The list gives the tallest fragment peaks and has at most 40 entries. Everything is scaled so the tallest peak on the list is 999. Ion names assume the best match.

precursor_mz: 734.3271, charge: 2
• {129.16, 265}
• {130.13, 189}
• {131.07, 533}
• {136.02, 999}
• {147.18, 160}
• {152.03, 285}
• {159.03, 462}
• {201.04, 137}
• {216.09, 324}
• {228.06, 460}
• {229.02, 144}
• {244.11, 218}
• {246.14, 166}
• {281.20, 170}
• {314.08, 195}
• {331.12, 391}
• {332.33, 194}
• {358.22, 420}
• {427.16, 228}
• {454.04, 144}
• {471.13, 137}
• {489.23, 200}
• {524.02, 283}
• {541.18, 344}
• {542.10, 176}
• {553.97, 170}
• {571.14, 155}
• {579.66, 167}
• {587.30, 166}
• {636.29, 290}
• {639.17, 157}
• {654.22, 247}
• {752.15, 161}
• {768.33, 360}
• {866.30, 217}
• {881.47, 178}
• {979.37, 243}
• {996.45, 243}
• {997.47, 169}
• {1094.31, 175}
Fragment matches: y1 = 147.18, y3 = 358.22, y5 = 639.17, y6 = 752.15, y7 = 866.30, y8 = 979.37, y9 = 1094.31, b2 = 159.03, b3 = 246.14, b5 = 489.23, y1-H2O = 129.16, y2-NH3 = 244.11, y4-H3PO4 = 427.16, y5-H3PO4 = 541.18, y6-H3PO4 = 654.22, y7-H3PO4 = 768.33, y8-H3PO4 = 881.47, y9-H3PO4 = 996.45, b3-H2O = 228.06, b5-H2O = 471.13, a2 = 131.07, y9-H3PO4 isotope = 997.47
Best match: SASQDINLNS[Phospho]PNK
Chance of being right: 0.99
Formula: C56H95N18O26P; Calculated mass: 1466.6403 Da; Precursor mass error: -0.4 ppm; Cleavages seen: 9 of 12; Order not fixed by the main ion series: S1-A2, N9-S10, P11-N12

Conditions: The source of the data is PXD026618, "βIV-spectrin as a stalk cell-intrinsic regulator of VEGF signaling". Species: Mus musculus. Recorded for this sample: material: endothelial cells; extract: phosphopeptide enrichment, TiO2. Instrument: Orbitrap Fusion Lumos. Fragment m/z values are accurate only to about 0.5.